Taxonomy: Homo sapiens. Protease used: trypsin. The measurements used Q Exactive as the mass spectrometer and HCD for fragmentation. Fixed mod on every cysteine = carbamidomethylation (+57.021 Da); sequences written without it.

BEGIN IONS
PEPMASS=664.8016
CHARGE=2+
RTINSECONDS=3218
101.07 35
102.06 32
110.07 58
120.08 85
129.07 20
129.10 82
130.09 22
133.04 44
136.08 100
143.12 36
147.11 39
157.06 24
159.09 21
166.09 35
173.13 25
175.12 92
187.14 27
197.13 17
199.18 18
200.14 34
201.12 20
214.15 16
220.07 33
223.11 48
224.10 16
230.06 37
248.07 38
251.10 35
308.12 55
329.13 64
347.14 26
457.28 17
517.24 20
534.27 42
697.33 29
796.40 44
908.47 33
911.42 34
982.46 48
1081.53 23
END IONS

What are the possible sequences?
CSVADVYPFDR, 99%

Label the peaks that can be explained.
136.08: immonium Y; 175.12: y1; 120.08: immonium F; 329.13: b3-H2O; 982.46: y8; 796.40: y6; 133.04: a1; 534.27: y4; 248.07: b2; 230.06: b2-H2O; 911.42: y7; 220.07: a2; 697.33: y5; 347.14: b3; 1081.53: y9; 517.24: y4-NH3